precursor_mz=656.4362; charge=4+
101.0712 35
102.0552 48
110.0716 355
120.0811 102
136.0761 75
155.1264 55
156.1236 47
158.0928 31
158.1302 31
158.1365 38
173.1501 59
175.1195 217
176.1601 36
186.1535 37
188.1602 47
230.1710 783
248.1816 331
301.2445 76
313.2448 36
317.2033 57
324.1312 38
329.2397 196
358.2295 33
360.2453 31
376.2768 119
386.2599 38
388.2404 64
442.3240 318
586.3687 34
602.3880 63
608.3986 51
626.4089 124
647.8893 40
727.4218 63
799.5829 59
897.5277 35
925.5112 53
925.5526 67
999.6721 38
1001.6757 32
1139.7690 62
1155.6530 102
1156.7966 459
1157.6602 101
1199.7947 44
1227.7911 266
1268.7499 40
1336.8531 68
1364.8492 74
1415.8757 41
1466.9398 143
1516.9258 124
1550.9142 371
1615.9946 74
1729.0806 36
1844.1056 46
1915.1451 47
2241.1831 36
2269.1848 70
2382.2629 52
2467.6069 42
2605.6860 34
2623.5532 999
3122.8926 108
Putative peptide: (tmt)-VLK(tmt)PIQLTDPGK(tmt)IK(tmt)R
Estimated probability: 0.90
Not ruled out: nothing close
PTMs: a TMT 6/10/11-plex tag on the N-terminus, a TMT 6/10/11-plex tag on K3, a TMT 6/10/11-plex tag on K12 and a TMT 6/10/11-plex tag on K14
Chemical formula: C110[13C]16H220N26[15N]4O28
Calculated mass: 2621.7132 Da
Error: +1.0 ppm
Matched intensity: 32%
Organism: Homo sapiens
Observed mass: 2621.716 Da
Interpreted peaks:
y1 +R: 175.1195
y6: 1156.7966
b1 +(tmt)-V: 329.2397
b2 +L: 442.3240
b3 +K(tmt): 799.5829
b9: 1466.9398
y1-NH3: 158.0928
y6-NH3: 1139.7690
a1: 301.2445
Q immonium: 101.0712
tag ion: 230.1710

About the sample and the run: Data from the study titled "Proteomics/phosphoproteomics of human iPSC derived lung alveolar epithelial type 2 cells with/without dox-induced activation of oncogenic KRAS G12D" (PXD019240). The biological material was derived from Homo sapiens. Sample conditions: strain: iPSC line with NKX2-1 GFP and SFTPC tdTomato reporters; material: iPSC-derived alveolar epithelial type 2 cells; genotype: doxycycline-inducible KRAS G12D in AAVS1; extract: whole proteome; tmt mix: doxycycline vs vehicle. For digestion, trypsin was used. Data were collected on Q Exactive HF-X. Where isotope peaks gave a fragment's charge, it was converted to its singly charged m/z.